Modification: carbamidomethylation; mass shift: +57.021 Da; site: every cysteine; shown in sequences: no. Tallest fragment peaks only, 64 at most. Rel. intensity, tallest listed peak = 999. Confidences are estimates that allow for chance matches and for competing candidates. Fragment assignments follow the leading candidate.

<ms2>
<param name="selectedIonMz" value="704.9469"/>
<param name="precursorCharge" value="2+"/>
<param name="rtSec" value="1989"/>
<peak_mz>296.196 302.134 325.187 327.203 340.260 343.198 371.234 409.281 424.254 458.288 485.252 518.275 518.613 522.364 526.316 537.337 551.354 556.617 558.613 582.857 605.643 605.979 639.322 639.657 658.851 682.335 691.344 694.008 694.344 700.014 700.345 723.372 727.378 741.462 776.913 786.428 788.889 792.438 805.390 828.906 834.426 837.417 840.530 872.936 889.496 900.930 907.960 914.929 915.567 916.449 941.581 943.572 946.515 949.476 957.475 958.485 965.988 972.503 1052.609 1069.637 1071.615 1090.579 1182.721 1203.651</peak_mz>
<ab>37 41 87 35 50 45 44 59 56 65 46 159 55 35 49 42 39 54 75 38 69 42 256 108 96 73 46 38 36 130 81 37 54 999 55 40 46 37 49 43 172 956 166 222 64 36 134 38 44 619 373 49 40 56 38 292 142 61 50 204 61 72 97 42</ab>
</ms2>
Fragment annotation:
741.462,y7
371.234,y7++
840.530,y8 +V
941.581,y9 +T
1069.637,y10 +Q
1182.721,y11 +L
340.260,b3 +LLL
1052.609,y10-NH3
526.316,y10-H2O++
582.857,y11-H2O++
551.354,b5-H2O
296.196,internal VPV
325.187,internal LQT-H2O
343.198,internal LQT
409.281,internal PVVL
Rank 1: LLLQTVPVVLTGR 90%
Molecular formula: C65H117N17O17; Matched intensity: 31%; Backbone bonds with an ion: 5 of 12; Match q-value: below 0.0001; Measured neutral mass: 1407.879 Da

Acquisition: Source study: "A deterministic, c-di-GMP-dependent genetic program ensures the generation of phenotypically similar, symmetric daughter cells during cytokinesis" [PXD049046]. In terms of species, the sample is from Myxococcus xanthus. Sample conditions: material: cells; treatment: biotin 100 µM and cephalexin 35 µg/ml; time: 4 h; medium: 1% CTT liquid medium; extract: streptavidin enrichment of biotinylated proteins, on-bead tryptic digest. Protein cleavage by trypsin. Data were collected with HCD fragmentation on Orbitrap Exploris 480.